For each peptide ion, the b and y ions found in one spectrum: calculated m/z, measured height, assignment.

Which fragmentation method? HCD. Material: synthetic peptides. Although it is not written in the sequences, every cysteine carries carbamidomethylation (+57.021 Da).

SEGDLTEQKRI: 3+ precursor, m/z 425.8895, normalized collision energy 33
1002.558 (20) (y8),
887.531 (140) (y7),
774.447 (999) (y6),
673.399 (769) (y5),
594.815 (50) (y10^2),
544.357 (500) (y4),
530.293 (500) (y9^2),
501.783 (120) (y8^2),
444.269 (360) (y7^2),
416.298 (230) (y3),
389.130 (30) (b4),
387.727 (559) (y6^2),
337.203 (30) (y5^2),
288.203 (200) (y2),
274.103 (30) (b3),
272.682 (20) (y4^2),
217.082 (330) (b2),
132.102 (20) (y1)

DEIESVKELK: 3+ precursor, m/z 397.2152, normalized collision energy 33
832.477 (434) (y7),
703.435 (749) (y6),
616.403 (171) (y5),
517.334 (434) (y4),
473.284 (394) (y8^2),
416.742 (579) (y7^2),
389.239 (289) (y3),
358.161 (26) (b3),
352.221 (500) (y6^2),
308.705 (79) (y5^2),
260.197 (841) (y2),
259.171 (79) (y4^2),
245.077 (552) (b2),
147.113 (999) (y1)

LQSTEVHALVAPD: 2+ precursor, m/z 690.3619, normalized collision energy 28
1149.626 (340) (b11),
1138.574 (110) (y11),
1078.589 (210) (b10),
1051.542 (20) (y10),
979.521 (110) (b9),
866.437 (90) (b8),
821.452 (30) (y8),
795.400 (40) (b7),
722.383 (10) (y7),
658.341 (20) (b6),
539.798 (20) (b10^2),
490.264 (30) (b9^2),
433.722 (20) (b8^2),
329.182 (20) (b3),
302.135 (200) (y3),
242.150 (170) (b2),
231.098 (999) (y2)

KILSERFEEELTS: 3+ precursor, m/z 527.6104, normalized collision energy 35
1261.642 (89) (b10),
1132.600 (45) (b9),
1003.557 (30) (b8),
738.391 (30) (b12^2),
727.446 (15) (b6),
687.867 (209) (b11^2),
631.325 (955) (b10^2),
566.803 (328) (b9^2),
502.282 (89) (b8^2),
355.270 (75) (b3),
242.186 (149) (b2),
207.098 (611) (y2),
106.050 (999) (y1)

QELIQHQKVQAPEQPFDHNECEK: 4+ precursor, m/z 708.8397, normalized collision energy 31
1175.479 (999) (y9),
1111.008 (76) (y18^2),
1078.426 (166) (y8),
978.449 (136) (y16^2),
931.357 (318) (y7),
914.402 (242) (y15^2),
864.868 (136) (y14^2),
859.083 (242) (y21^3),
816.331 (469) (y6),
800.838 (318) (y13^2),
783.694 (106) (y19^3),
765.320 (802) (y12^2),
741.008 (363) (y18^3),
679.272 (272) (y5),
588.243 (726) (y9^2),
565.229 (151) (y4),
510.549 (106) (y12^3),
484.277 (76) (b4),
466.182 (136) (y7^2),
436.186 (212) (y3),
408.669 (272) (y6^2),
371.193 (197) (b3),
276.155 (106) (y2),
258.108 (272) (b2),
147.113 (166) (y1)

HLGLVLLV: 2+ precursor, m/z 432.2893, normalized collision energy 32
746.492 (130) (b7),
633.408 (999) (b6),
520.324 (969) (b5),
421.256 (280) (b4),
308.172 (80) (b3),
251.150 (240) (b2),
231.170 (250) (y2),
118.086 (330) (y1)